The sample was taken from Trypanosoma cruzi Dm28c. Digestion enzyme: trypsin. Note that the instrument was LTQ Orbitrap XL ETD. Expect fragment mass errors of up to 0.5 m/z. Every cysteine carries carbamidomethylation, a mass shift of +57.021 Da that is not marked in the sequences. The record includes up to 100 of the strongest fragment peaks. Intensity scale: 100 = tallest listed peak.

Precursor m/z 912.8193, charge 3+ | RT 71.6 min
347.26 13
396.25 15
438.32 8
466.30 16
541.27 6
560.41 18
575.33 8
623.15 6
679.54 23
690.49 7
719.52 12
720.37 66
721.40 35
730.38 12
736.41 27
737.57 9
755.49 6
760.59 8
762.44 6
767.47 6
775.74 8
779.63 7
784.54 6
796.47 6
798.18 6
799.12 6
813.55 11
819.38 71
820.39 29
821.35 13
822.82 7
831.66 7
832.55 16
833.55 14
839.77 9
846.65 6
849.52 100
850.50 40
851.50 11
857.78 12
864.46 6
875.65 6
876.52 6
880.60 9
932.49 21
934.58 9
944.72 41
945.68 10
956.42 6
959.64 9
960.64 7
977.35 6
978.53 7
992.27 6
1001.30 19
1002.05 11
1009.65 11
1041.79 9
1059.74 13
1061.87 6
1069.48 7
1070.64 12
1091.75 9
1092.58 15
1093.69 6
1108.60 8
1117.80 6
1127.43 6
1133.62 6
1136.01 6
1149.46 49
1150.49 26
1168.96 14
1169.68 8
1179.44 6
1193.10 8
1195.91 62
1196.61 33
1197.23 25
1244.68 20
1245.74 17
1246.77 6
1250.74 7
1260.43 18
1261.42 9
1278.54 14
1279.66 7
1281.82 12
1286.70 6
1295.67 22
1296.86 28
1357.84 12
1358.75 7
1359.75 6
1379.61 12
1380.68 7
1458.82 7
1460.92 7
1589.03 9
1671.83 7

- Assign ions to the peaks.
  347.26  y3 +EAK
560.41  y5 +NV
720.37  y6 +C
819.38  y7 +V
932.49  y8 +I
1092.58  y9 +C
1149.46  y10 +G
575.33  y10^2+
1278.54  y11 +E
1379.61  y12 +T
690.49  y12^2+
839.77  y15^2+ +GQI
944.72  y17^2+ +PL
1001.30  y18^2+ +L
1136.01  y21^2+ +GNV
1193.10  y22^2+ +I
466.30  b5
736.41  b8 +GNV
849.52  b9 +L
1059.74  b11 +PL
1244.68  b13 +GQ
1357.84  b14 +I
679.54  b14^2+
1458.82  b15 +T
730.38  b15^2+
959.64  b19^2+
1195.91  b23^2+
1260.43  b24^2+ +E
1295.67  b25^2+ +A
832.55  b9-NH3
1286.70  b25-H2O^2+
438.32  a5
721.40  y6 M+1
737.57  b8 M+1
820.39  y7 M+1
850.50  b9 M+1
1093.69  y9 M+1
1150.49  y10 M+1
1245.74  b13 M+1
1279.66  y11 M+1
1358.75  b14 M+1
1380.68  y12 M+1

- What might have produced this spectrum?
  APLAIGNVLPLGQITEGCIVCNVEAK [0.99]

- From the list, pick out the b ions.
  b5, b8, b9, b11, b13, b14, b15, b19, b23, b24 and b25.

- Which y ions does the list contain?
  y3, y5, y6, y7, y8, y9, y10, y11, y12, y15, y17, y18, y21 and y22.

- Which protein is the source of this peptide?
  Putative 60S ribosomal protein L8 (C3747_170g49, A0A2V2W571), residues 94 to 119 (other genes whose proteins hold it: 3).

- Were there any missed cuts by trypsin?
  None present.